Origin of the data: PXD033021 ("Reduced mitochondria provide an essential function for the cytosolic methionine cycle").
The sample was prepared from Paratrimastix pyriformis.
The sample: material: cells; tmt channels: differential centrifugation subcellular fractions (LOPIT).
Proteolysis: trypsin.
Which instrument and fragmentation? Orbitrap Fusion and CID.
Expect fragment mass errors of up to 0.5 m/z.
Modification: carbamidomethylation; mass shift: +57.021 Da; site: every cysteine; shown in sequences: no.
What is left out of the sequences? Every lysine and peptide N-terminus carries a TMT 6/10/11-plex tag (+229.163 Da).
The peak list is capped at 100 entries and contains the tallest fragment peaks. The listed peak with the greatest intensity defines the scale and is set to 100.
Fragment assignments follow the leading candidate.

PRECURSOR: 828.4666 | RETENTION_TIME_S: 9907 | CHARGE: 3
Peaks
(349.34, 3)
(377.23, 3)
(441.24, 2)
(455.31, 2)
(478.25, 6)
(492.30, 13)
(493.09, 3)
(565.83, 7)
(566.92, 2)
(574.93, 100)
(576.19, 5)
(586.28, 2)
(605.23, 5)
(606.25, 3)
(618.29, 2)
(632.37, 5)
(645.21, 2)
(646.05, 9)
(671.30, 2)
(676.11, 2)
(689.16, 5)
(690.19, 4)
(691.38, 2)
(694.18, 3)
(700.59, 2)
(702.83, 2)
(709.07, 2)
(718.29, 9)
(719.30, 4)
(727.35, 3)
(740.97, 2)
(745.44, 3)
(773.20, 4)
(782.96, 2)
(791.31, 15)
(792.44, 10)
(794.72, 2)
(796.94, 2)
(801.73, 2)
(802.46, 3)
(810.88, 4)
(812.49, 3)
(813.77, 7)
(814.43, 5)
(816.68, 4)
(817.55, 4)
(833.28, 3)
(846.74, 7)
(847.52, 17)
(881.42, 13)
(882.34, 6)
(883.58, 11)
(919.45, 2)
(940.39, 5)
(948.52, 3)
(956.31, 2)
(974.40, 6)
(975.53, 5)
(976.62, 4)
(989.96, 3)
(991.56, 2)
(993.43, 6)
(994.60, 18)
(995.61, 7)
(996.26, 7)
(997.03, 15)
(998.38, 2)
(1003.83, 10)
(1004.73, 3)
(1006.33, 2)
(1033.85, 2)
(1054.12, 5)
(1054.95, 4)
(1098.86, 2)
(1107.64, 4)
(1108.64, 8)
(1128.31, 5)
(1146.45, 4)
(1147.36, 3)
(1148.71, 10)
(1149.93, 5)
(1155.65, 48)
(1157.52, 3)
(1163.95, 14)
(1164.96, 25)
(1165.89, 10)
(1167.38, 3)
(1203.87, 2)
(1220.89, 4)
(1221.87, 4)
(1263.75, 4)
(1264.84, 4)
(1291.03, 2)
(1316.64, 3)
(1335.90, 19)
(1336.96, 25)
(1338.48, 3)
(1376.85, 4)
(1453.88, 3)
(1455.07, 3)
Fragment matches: 574.93 -> y8++; 1335.90 -> b9; 994.60 -> b6; 847.52 -> b10++; 997.03 -> y15++; 791.31 -> y7; 492.30 -> b2; 881.42 -> b5; 883.58 -> y13++; 792.44 -> y7 isotope; 1148.71 -> y8; 1003.83 -> b13++; 718.29 -> b4; 995.61 -> b6 isotope; 478.25 -> y4; 882.34 -> b5 isotope; 632.37 -> y9++; 605.23 -> b3; 719.30 -> b4 isotope; 1220.89 -> b8; 1376.85 -> y10; 1221.87 -> b8 isotope; 1107.64 -> b7; 1263.75 -> y9; 694.18 -> y6; 745.44 -> y11++; 349.34 -> a1
Hits:
- FDLIYLILDKPSETSDR (0.99)
Calculated monoisotopic mass: 2482.3725 Da
Intensity explained: 47%
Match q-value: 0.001
Source protein: DNA helicase (PAPYR_487, A0ABQ8UY60)
Protein positions: 321-337
Specificity: one end was not made by the enzyme
Residues whose order the peaks leave open: F1-D2, S12-E13, T14-R17